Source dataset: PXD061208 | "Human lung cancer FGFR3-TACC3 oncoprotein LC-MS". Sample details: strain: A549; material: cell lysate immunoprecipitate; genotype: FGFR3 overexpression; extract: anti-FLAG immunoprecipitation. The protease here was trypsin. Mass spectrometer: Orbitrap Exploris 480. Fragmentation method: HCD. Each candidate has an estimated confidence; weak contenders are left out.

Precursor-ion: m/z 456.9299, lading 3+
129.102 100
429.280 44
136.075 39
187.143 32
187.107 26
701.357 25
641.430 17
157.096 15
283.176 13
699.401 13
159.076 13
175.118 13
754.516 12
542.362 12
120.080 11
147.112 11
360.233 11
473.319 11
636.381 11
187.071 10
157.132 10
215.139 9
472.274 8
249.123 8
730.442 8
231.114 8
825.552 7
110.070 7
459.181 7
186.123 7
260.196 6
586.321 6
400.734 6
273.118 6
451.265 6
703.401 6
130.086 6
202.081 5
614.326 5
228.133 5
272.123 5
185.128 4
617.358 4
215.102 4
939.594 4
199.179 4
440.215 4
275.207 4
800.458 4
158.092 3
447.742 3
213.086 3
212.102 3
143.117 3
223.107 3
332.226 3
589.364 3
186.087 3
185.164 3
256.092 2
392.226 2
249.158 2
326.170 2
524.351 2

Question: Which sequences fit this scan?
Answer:
  GVDASNALVLPGKK [very strong]

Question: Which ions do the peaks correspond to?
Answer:
- y1 +K, 147.11
- y2 +K, 275.21
- y3 +G, 332.23
- y4 +P, 429.28
- y5 +L, 542.36
- y6 +V, 641.43
- y7 +L, 754.52
- y8 +A, 825.55
- y9 +N, 939.59
- b2 +GV, 157.10
- b3 +D, 272.12
- y1-NH3, 130.09
- a2, 129.10
- int. ASN, 273.12
- int. PGK, 283.18

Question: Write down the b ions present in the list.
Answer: b2 and b3.

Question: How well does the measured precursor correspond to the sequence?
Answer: The theoretical m/z is 456.9330, which gives an error of -6.9 ppm.

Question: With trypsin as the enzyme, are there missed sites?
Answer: Count: 1. Location: after K13.